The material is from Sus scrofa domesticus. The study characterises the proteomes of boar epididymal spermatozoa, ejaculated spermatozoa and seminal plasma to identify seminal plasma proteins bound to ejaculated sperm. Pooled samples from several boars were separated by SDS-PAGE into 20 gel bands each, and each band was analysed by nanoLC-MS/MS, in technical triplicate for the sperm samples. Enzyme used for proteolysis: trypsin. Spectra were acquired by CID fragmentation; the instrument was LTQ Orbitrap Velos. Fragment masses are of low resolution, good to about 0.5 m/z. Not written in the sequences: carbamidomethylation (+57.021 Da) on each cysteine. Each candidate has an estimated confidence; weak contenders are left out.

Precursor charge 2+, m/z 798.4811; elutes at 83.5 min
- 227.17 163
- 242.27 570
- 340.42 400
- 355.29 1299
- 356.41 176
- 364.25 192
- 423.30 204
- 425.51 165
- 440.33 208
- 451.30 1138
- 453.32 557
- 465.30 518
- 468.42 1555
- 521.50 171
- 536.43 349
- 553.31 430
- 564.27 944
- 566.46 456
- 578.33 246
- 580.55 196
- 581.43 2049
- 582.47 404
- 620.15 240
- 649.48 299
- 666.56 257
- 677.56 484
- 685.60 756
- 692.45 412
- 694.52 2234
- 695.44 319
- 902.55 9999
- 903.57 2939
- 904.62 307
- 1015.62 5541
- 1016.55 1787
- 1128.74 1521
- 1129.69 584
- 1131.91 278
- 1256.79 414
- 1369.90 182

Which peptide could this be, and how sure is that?
IILQILPLNLTCGK
Reliability: almost certain

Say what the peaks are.
364.25: y3, 465.30: y4, 578.33: y5, 692.45: y6, 902.55: y8, 1015.62: y9, 1128.74: y10, 1256.79: y11, 1369.90: y12, 685.60: y12^2+, 227.17: b2, 340.42: b3, 468.42: b4, 581.43: b5, 694.52: b6, 1131.91: b10, 451.30: b4-NH3, 677.56: b6-NH3, 440.33: a4, 666.56: a6, 582.47: b5 isotope, 695.44: b6 isotope, 903.57: y8 isotope, 1016.55: y9 isotope, 1129.69: y10 isotope

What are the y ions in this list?
y3, y4, y5, y6, y8, y9, y10, y11 and y12.

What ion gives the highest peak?
The peak at m/z 902.55 comes from y8, that is, the last 8 residues (PLNLTCGK), charge 1+.